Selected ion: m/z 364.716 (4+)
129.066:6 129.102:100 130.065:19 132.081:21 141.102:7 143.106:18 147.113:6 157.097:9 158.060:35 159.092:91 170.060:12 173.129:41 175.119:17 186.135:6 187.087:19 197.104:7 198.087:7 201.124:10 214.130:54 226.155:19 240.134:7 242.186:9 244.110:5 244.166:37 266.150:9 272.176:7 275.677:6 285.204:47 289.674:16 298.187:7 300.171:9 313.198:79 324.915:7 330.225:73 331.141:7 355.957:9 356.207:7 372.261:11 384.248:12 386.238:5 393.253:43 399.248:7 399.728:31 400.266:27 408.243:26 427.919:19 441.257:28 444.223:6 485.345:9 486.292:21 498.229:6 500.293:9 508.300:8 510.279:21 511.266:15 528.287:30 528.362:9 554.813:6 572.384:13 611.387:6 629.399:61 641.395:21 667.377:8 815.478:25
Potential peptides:
- RGVQSLWGSLKPK (0.99)
Modified residues: none
Calculated mass: 1454.8358 Da
Matched intensity: 63%
Source protein: Amyloid beta precursor protein binding family B member 1 (APBB1, O00213)
Residues: 691-703
Observed mass: 1454.835 Da
Order not fixed by the main ion series: R1-G2, G8-S9
Peak labels: 129.102 (y(1)-H2O), 159.092 (imm W), 313.198 (b(3)), 629.399 (y(6)), 214.130 (b(2)), 285.204 (a(3)), 173.129 (int. SL-CO), 244.166 (y(2)), 399.728 (y(7)-NH3++), 528.287 (b(5)), 441.257 (b(4)), 408.243 (y(7)++), 815.478 (y(7)), 510.279 (b(5)-H2O), 226.155 (y(2)-H2O), 511.266 (b(5)-NH3), 372.261 (y(3)), 201.124 (int. SL), 300.171 (int. LW), 485.345 (y(4)), 157.097 (int. GV), 500.293 (a(5)), 242.186 (int. LK), 508.300 (y(9)++), 197.104 (b(2)-NH3), 331.141 (int. WGS), 272.176 (int. LW-CO), 186.135 (a(2)), 611.387 (y(6)-H2O), 147.113 (y(1)), 444.223 (int. SLWG), 244.110 (int. WG), 386.238 (int. GSLK)

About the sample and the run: Sample organism: Homo sapiens. Digestion protease: trypsin. Fragmentation method: HCD.